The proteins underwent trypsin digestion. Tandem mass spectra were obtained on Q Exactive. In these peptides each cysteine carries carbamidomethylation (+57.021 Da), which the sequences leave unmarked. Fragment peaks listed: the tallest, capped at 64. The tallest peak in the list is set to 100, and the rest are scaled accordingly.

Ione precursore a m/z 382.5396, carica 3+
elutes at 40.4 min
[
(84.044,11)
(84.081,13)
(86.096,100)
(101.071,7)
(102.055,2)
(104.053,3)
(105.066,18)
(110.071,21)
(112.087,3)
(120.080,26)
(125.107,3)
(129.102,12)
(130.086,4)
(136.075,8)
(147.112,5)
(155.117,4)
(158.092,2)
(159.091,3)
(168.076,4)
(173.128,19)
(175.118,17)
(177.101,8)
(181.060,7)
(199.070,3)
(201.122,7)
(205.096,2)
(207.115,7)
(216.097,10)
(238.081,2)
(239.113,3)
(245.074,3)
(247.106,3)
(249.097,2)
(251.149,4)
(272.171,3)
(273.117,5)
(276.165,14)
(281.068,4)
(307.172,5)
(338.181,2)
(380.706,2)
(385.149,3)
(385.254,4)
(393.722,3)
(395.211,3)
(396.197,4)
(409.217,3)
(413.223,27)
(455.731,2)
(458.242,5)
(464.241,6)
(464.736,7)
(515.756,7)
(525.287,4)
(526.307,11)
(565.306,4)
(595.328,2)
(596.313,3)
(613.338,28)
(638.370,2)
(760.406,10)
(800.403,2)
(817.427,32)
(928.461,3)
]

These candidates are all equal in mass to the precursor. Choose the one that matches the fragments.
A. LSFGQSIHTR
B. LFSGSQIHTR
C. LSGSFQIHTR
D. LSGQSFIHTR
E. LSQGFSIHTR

Option E.

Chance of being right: 99%
Ion assignments: imm. L/I = 86.096 | y7 = 817.427 | y5 = 613.338 | y3 = 413.223 | imm. F = 120.080 | imm. H = 110.071 | a2 = 173.128 | y1 = 175.118 | y2 = 276.165 | imm. Q-NH3 = 84.044 | y4 = 526.307 | internal-SQ = 216.097 | y6 = 760.406 | internal-GF-CO = 177.101 | y3^2 = 207.115 | imm. Q = 101.071 | b2 = 201.122 | y8-NH3^2 = 464.736 | y8-H2O^2 = 464.241 | y5^2 = 307.172 | internal-SQG = 273.117 | y3-NH3 = 396.197 | internal-IH = 251.149 | y3-H2O = 395.211 | y8-NH3 = 928.461 | y7^2 = 409.217 | imm. R-NH3 = 112.087 | internal-HT = 239.113 | y5-NH3 = 596.313 | y6^2 = 380.706 | internal-GF = 205.096 | y7-NH3 = 800.403 | internal-SIH = 338.181 | y5-H2O = 595.328 | y1-NH3 = 158.092